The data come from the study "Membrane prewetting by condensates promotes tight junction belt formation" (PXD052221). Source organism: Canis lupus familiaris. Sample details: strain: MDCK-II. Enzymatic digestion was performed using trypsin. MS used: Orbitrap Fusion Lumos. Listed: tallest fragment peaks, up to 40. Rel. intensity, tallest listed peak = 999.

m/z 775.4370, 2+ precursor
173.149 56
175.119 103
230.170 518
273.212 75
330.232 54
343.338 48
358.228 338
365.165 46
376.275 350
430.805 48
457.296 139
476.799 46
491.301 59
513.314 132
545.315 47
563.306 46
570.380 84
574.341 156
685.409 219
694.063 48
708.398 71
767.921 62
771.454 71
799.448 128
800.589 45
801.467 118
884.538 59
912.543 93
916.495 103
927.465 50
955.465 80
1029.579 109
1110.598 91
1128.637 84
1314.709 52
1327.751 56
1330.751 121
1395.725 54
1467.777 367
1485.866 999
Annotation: 376.275 -> y1 | 491.301 -> y2 | 358.228 -> b1 | 457.296 -> b2 | 570.380 -> b3 | 685.409 -> b4 | 799.448 -> b5 | 574.341 -> y3-CH4SO | 801.467 -> y5-CH4SO | 916.495 -> y6-CH4SO | 1029.579 -> y7-CH4SO | 1128.637 -> y8-CH4SO | 1110.598 -> b8-CH4SO | 330.232 -> a1 | 771.454 -> a5 | 230.170 -> cleaved tag
First choice: (+229.16)-QVLDNLM(+15.99)DK(+229.16)
Match confidence: almost certain
Alternatives: none close
Monoisotopic mass: 1548.8587 Da | Mass error: +0.5 ppm | Explained intensity: 48% | Bonds covered: 7 of 8 | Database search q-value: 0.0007 | Residues the ladder does not order: L6-M7